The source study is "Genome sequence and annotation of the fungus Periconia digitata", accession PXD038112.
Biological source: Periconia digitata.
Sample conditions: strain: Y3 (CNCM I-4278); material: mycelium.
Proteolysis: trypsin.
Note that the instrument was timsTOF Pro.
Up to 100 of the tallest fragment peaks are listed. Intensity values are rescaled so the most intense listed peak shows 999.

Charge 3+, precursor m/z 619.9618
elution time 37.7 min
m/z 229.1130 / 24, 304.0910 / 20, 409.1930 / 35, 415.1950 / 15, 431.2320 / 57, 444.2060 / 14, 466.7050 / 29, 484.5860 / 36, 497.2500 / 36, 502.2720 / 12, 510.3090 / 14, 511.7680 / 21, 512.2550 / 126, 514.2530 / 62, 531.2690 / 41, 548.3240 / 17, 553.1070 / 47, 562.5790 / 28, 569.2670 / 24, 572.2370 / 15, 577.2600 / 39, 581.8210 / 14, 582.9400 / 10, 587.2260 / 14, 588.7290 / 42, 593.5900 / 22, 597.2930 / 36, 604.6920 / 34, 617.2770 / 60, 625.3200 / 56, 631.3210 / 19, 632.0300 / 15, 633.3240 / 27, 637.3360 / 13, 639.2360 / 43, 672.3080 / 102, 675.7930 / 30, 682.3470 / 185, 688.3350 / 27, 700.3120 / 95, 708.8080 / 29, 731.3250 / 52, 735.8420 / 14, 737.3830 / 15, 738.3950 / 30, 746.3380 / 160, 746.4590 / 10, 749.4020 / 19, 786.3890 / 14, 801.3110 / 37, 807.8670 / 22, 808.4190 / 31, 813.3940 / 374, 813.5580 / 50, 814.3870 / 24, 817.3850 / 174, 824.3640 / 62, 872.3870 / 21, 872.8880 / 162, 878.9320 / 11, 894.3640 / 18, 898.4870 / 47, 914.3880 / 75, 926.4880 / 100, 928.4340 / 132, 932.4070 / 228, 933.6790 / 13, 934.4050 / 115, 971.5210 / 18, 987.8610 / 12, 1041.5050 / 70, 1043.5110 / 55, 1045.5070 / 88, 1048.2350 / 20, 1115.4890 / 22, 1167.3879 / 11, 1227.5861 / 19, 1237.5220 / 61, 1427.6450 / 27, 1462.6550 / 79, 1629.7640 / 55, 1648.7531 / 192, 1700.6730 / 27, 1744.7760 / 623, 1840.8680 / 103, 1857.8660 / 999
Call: LPWLDGMLDADEAHFK [almost certain]
Modifications: none | Chemical formula: C85H124N20O25S | Theoretical neutral mass: 1856.8767 Da | Error: -7.1 ppm | Bonds covered: 13 of 15 | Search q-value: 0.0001 | Species: Periconia digitata
Fragment assignments: 431.2320 = y3, 502.2720 = y4, 631.3210 = y5, 746.3380 = y6, 817.3850 = y7, 409.1930 = y7²⁺, 932.4070 = y8, 466.7050 = y8²⁺, 1045.5070 = y9, 617.2770 = y11²⁺, 731.3250 = y13²⁺, 824.3640 = y14²⁺, 1744.7760 = y15, 872.8880 = y15²⁺, 510.3090 = b4, 625.3200 = b5, 682.3470 = b6, 813.3940 = b7, 926.4880 = b8, 1041.5050 = b9, 1227.5861 = b11, 1427.6450 = b13, 914.3880 = y8-H2O, 514.2530 = y9-H2O²⁺, 1629.7640 = y14-H2O, 1857.8660 = p, 415.1950 = int(WLD), 569.2670 = int(PWLDG), 700.3120 = int(PWLDGM)